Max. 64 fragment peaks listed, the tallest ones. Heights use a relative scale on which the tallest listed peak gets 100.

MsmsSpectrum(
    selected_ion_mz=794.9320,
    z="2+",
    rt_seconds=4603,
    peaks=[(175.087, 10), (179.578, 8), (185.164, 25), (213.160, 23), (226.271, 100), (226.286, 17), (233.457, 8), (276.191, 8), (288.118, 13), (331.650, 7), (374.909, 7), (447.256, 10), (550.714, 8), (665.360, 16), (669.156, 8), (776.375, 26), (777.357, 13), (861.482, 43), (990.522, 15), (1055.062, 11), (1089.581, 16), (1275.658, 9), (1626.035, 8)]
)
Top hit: VLTGEVEPVAGTVW(+3.99)K (outside chance, 35%); else something unlisted (favoured, 65%)
Peak assignments:
mz,ion
665.36,y6
861.48,y8
990.52,y9
1275.66,y12
213.16,b2
185.16,a2
288.12,TGE internal

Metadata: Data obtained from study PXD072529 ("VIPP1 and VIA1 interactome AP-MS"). Organisms in this study: Synechocystis sp. PCC 6803 and Chlamydomonas reinhardtii. The sample: extract: co-immunoprecipitation eluate, in-gel trypsin digest. Protease for the digest: trypsin. Fragmentation method: HCD.